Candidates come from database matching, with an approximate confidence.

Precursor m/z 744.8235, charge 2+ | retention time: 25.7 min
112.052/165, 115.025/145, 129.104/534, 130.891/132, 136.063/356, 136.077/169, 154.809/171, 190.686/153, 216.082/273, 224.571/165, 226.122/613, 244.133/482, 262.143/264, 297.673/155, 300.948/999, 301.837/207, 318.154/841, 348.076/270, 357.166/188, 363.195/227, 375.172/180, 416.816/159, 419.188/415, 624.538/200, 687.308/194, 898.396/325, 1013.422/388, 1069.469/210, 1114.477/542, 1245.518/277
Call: DKMTN[+0.9840]SSTEMTDK
Confidence in the match: near certain, 98%
Elemental formula: C57H97N15O27S2; Precursor mass error: +13.7 ppm; Backbone bonds with an ion: 7 of 12; Taxon: Brochothrix thermosphacta; Residues the ladder does not order: S6-M10, D12-K13
Fragment assignments: 129.104 = y1-H2O, 226.122 = b2-H2O, 244.133 = b2, 262.143 = y2, 357.166 = b3-H2O, 363.195 = y3, 375.172 = b3, 687.308 = y12 2+, 898.396 = y8, 1013.422 = y9, 1114.477 = y10, 1245.518 = y11

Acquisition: The protease here was trypsin. Data were collected with HCD fragmentation on Q Exactive HF-X.